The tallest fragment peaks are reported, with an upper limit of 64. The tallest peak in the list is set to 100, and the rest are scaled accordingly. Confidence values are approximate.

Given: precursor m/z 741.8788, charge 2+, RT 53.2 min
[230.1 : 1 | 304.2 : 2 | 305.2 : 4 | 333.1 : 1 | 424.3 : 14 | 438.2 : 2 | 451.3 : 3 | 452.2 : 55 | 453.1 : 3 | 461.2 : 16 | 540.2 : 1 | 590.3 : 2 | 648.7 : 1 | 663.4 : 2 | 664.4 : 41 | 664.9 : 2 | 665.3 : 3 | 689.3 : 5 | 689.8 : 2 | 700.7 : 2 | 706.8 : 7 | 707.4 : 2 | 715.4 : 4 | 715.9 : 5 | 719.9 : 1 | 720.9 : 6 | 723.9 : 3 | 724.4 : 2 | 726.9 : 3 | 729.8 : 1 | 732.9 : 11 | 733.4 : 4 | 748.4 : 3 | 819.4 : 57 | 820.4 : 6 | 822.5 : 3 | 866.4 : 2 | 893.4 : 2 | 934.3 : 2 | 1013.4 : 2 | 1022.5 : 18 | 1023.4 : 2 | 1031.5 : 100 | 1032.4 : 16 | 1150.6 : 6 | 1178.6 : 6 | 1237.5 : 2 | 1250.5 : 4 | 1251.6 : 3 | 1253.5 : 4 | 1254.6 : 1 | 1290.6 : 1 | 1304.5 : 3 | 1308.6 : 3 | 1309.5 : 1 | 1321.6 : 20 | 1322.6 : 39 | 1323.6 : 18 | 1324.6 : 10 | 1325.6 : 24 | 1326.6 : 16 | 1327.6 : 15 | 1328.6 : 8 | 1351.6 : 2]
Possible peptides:
1. (+304.21)-FPDASAEGASAR: firm, 99%
Mods: a TMTpro tag on the N-terminus | Backbone bonds with an ion: 9 of 11 | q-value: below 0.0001 | Organism: Streptomyces formicae | Order taken from the database: P2-D3, G8-A9
Annotation:
424.3,a1
452.2,b1
453.1,b1 iso1
461.2,y5
664.4,b3
732.9,precursor-H2O++
748.4,y8
819.4,y9
820.4,y9 iso1
822.5,b5
893.4,b6
1013.4,y11-H2O
1022.5,b7
1023.4,b7 iso1
1031.5,y11
1032.4,y11 iso1
1150.6,b9
1237.5,b10
1290.6,b11-H2O
1308.6,b11
1309.5,b11 iso1

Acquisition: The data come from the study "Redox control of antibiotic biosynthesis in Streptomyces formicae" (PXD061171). Derived from Streptomyces formicae. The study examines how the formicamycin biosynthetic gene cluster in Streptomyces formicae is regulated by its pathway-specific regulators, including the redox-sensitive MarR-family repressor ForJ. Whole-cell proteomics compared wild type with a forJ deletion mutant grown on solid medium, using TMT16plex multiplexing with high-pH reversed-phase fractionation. Enzyme: trypsin. Measured on Orbitrap Eclipse (CID). Fragment masses are of low resolution, good to about 0.5 m/z.